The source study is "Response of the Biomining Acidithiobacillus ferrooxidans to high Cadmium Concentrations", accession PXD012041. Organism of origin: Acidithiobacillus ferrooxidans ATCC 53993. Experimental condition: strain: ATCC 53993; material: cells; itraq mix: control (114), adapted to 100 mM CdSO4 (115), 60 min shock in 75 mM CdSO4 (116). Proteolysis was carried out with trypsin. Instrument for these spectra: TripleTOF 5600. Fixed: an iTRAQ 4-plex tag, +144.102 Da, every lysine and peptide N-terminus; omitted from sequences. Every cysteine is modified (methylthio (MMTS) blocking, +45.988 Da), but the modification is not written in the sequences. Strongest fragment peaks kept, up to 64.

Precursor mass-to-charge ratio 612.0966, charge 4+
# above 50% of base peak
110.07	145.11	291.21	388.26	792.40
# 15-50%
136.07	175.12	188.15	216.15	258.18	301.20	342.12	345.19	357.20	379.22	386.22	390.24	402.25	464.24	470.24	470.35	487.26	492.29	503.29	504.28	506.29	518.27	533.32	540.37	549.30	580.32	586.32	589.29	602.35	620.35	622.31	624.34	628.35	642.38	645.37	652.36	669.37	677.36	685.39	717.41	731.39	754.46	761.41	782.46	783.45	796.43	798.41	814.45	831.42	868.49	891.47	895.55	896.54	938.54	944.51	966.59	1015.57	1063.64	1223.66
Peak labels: 145.11 [intact tag], 291.21 [y1+], 388.26 [y2+], 503.29 [y3+], 652.36 [b5-NH3+], 669.37 [b5+], 731.39 [y13-H2O++], 782.46 [b6+], 895.55 [b7+], 944.51 [y17-H2O++], 966.59 [b8+], 1063.64 [b9+]
Candidate: RPAAEIIAPEDTPVPAGIDPK (0.90)
Modified residues: only the fixed ones; Calculated monoisotopic mass: 2444.3519 Da; Share of listed intensity explained: 26%; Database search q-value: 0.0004; From protein: DNA mismatch repair protein MutS (mutS, A0A2W1K553); Precursor neutral mass: 2444.357 Da; Stretches of unproven order: R1-E5, E10-I18